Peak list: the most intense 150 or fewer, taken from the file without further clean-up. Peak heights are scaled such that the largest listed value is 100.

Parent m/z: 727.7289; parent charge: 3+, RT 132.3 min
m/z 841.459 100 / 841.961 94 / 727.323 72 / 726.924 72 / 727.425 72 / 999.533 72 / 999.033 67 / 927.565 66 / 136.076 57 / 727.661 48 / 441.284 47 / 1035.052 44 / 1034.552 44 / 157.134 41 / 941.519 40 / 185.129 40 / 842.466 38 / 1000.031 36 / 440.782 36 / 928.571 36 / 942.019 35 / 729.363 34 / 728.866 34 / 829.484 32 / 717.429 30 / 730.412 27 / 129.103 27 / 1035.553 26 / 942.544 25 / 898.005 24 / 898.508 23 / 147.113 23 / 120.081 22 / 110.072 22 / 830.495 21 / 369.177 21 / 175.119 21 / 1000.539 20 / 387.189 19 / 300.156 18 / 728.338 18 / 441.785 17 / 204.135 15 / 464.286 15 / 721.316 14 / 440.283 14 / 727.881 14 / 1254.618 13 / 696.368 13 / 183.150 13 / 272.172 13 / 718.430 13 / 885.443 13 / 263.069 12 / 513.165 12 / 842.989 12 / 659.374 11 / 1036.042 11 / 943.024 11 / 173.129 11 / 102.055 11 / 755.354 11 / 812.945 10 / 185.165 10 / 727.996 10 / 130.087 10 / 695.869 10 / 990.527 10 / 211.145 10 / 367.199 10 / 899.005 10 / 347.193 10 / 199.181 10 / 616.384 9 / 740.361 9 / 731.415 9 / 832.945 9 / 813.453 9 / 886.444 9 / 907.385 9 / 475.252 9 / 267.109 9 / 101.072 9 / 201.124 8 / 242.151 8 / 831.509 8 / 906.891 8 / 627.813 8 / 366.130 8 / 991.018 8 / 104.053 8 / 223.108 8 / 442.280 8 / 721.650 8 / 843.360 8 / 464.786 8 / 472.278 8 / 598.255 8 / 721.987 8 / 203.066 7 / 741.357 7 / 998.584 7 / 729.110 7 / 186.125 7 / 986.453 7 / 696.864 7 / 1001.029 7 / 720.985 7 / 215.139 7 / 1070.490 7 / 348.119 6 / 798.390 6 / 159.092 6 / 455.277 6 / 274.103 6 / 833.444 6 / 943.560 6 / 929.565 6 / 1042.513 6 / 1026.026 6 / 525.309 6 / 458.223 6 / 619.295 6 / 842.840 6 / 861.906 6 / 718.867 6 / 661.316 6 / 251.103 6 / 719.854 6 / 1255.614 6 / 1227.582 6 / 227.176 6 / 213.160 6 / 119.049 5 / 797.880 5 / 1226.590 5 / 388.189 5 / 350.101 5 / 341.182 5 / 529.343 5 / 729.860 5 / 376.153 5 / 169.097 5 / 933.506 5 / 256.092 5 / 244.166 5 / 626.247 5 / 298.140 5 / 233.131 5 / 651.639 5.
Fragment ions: 841.459 is y15++, 841.961 is y15++ 13C, 999.533 is y18++ 13C, 999.033 is y18++, 927.565 is y8, 1035.052 is y19++ 13C, 1034.552 is y19++, 157.134 is a2, 941.519 is y17++, 185.129 is b2, 842.466 is y15++ 13C2, 1000.031 is y18++ 13C2, 928.571 is y8 13C, 942.019 is y17++ 13C, 717.429 is y6, 1035.553 is y19++ 13C2, 898.005 is y16++, 898.508 is y16++ 13C, 369.177 is b4-H2O, 175.119 is y1, 1000.539 is y18++ 13C3, 387.189 is b4, 300.156 is b3, 464.286 is y8++, 1254.618 is b12, 183.150 is internal PL-CO, 718.430 is y6 13C, 173.129 is internal SI-CO, 812.945 is y14++, 990.527 is y18-NH3++, 211.145 is internal PL, 899.005 is y16++ 13C2, 616.384 is y5, 832.945 is y15-NH3++, 813.453 is y14++ 13C, 101.072 is Q immonium, 201.124 is internal SI, 242.151 is internal IQ, 627.813 is b12++, 464.786 is y8++ 13C, 203.066 is internal DS, 215.139 is internal LT, 455.277 is y8-H2O++, 274.103 is internal ADS, 833.444 is y15-NH3++ 13C, 619.295 is b12-NH3++, 1255.614 is b12 13C, 388.189 is b4 13C, 529.343 is y4, 169.097 is internal AP, 256.092 is internal ADS-H2O
Peptide call: IADSIGNNRQNAPLTSIQIR (0.99)
Calculated monoisotopic mass: 2180.1662 Da
Error: -0.6 ppm
Source protein: Protein NEDD1 (NEDD1, Q8NHV4)
Location: 571-590
Taxon: Homo sapiens
Order taken from the database: N7-A12, P13-L14, I17-I19

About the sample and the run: The sample was sourced from Homo sapiens. The sample: material: cells; extract: HLA class I bound peptides (immunoprecipitation); fraction: SCX fraction 2. Fragmentation mode: HCD.